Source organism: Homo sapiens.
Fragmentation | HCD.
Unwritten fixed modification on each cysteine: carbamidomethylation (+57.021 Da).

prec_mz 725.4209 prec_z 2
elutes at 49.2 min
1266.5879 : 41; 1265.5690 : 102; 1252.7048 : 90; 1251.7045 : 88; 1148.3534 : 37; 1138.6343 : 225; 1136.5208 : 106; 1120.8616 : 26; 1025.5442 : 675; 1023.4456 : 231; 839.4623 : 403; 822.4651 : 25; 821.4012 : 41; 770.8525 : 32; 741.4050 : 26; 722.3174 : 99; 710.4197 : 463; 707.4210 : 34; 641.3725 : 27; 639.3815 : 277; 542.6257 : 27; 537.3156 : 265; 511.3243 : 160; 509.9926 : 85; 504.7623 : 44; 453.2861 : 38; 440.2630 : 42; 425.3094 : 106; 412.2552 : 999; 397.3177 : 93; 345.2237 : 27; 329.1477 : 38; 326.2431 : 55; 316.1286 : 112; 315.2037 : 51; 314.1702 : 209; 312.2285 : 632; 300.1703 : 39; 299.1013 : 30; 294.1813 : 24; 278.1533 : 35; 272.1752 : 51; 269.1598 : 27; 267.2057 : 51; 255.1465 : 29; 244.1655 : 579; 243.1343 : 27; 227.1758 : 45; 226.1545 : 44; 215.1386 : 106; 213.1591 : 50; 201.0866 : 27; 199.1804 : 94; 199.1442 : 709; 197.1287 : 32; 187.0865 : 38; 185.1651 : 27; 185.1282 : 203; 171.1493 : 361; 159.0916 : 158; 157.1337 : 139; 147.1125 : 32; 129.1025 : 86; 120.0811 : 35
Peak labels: 147.1125 y1, 244.1655 y2, 315.2037 y3, 412.2552 y4, 511.3243 y5, 639.3815 y7, 710.4197 y8, 839.4623 y9, 1025.5442 y10, 1138.6343 y11, 1251.7045 y12, 199.1442 b2, 312.2285 b3, 425.3094 b4, 129.1025 y1-H2O, 226.1545 y2-H2O, 504.7623 y10-NH3^2, 171.1493 a2, 397.3177 a4, 185.1651 internal VL-CO, 197.1287 internal VP, 199.1804 internal LL-CO, 201.0866 internal EA, 213.1591 internal VL, 227.1758 internal LL, 272.1752 internal LW-CO, 300.1703 internal LW, 316.1286 internal WE, 326.2431 internal VLL, 329.1477 internal EAGA, 159.0916 imm. W, 1252.7048 y12 isotope
Candidates:
* VVLLWEAGAVPAPK, 0.90
Modifications: none; Monoisotopic mass: 1448.8391 Da; Intensity explained: 75%; Bond coverage: 11 of 13; Precursor neutral mass: 1448.827 Da